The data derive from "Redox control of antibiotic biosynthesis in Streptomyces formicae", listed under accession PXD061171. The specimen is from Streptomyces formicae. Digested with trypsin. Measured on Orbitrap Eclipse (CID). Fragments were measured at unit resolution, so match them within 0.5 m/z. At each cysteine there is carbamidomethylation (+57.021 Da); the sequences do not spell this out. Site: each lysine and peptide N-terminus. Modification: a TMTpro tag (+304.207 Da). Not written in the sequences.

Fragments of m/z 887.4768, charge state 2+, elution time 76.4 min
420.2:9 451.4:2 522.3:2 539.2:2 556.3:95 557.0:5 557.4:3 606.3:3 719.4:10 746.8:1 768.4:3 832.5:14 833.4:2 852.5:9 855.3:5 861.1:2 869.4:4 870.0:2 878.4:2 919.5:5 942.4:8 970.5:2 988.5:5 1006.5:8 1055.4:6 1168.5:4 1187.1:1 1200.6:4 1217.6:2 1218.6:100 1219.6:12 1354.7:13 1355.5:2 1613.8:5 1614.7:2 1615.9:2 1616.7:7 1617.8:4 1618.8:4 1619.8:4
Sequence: DWLISSPDPQVGR
Posterior probability: 99%
Modified residues: only the fixed ones
Elemental formula: C73[13C]7H125N19[15N]2O24
Monoisotopic mass: 1772.9382 Da
Mass error: +0.5 ppm
Bond coverage: 7 of 12
Organism: Streptomyces formicae
Labelled peaks: [(556.3, "y5"), (768.4, "y7"), (855.3, "y8"), (942.4, "y9"), (1055.4, "y10"), (1168.5, "y11"), (1354.7, "y12"), (420.2, "b1"), (606.3, "b2"), (719.4, "b3"), (832.5, "b4"), (919.5, "b5"), (1006.5, "b6"), (1218.6, "b8"), (539.2, "y5-NH3"), (988.5, "b6-H2O"), (1200.6, "b8-H2O"), (833.4, "b4 M+1"), (1219.6, "b8 M+1"), (1355.5, "y12 M+1")]